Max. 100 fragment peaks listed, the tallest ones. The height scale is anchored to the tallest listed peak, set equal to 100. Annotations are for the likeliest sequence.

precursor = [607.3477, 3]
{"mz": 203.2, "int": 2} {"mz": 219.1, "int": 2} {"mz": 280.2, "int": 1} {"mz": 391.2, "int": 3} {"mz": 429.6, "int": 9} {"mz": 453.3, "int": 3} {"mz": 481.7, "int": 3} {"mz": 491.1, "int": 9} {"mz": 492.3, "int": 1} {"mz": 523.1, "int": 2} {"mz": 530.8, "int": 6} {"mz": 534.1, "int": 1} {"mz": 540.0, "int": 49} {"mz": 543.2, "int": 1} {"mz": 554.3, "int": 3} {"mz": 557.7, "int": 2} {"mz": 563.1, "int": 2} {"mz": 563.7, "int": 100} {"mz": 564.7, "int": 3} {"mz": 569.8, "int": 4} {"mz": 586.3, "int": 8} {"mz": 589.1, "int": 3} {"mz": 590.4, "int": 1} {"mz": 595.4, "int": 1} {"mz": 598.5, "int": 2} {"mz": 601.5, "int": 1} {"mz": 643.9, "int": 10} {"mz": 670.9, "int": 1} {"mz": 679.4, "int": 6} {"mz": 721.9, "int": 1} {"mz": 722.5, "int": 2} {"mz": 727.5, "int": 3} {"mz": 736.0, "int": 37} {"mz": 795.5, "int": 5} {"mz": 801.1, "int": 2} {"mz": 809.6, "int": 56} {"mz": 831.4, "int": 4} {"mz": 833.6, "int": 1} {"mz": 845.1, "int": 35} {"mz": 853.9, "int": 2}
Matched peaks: 203.2 -> y2+, 586.3 -> b6++, 643.9 -> b7++, 429.6 -> b7+++, 679.4 -> b8++, 736.0 -> b9++, 491.1 -> b9+++, 809.6 -> b10++, 540.0 -> b10+++, 845.1 -> b11++, 563.7 -> b11+++, 795.5 -> b3-H2O+
Shortlist:
  (+229.16)-K(+229.16)PERSDDALFAL: 99%
Modified residues: a TMT 6/10/11-plex tag on the N-terminus and a TMT 6/10/11-plex tag on K1; Chemical formula: C76[13C]8H136N18[15N]2O24; Monoisotopic mass: 1819.0245 Da; Intensity explained: 85%; Backbone bonds with an ion: 6 of 11; From protein: TOM1-like protein 2 (Tom1l2, Q5SRX1); Protein positions: 496-507; Protein's organism: Mus musculus; Measured neutral mass: 1819.021 Da

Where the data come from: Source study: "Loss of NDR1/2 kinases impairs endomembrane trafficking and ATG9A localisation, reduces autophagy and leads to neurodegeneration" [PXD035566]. The biological source of the sample is Mus musculus. Sample conditions: strain: C57BL/6J background; material: hippocampus; time: postnatal day 20; extract: total proteome (phospho-enrichment flow-through), high-pH reversed-phase fraction; tmt mix: 5 control and 5 Ndr1/2 double knockout hippocampi; fraction: high-pH fraction 4. Enzyme used for proteolysis: trypsin. Tandem mass spectra were obtained on Orbitrap Eclipse by means of CID fragmentation. The fragment scans are low resolution (about ±0.5 m/z).